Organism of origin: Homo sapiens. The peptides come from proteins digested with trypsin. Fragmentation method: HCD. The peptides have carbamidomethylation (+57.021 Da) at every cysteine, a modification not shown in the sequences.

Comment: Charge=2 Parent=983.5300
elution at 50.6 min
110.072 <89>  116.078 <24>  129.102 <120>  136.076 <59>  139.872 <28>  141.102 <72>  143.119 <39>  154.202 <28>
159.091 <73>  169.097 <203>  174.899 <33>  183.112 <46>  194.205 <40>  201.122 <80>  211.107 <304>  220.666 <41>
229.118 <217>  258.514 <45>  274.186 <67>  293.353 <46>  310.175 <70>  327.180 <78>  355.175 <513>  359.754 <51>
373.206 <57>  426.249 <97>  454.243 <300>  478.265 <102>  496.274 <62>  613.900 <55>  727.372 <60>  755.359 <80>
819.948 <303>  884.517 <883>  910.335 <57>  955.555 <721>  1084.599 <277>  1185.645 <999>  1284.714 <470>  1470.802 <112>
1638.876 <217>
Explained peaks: 141.102 [int PA-CO], 159.091 [imm. W], 169.097 [int PA], 201.122 [a2], 211.107 [b2-H2O], 229.118 [b2], 274.186 [y2], 310.175 [b3-H2O], 355.175 [int PAW], 454.243 [int VPAW], 478.265 [b5-H2O], 496.274 [b5], 819.948 [y15²⁺], 884.517 [y8], 955.555 [y9], 1084.599 [y10], 1185.645 [y11], 1284.714 [y12], 1470.802 [y13], 1638.876 [y15]
Candidate: (+42.01)-SVVPAWVTEAPVATLEVR 0.99
Modified residues: acetylation on the N-terminus
Precursor mass error: -5.9 ppm
Bonds covered: 9 of 17
Species: Homo sapiens
Neutral mass: 1965.045 Da
Residues whose order the peaks leave open: S1-V2, P4-A5, P11-E16, V17-R18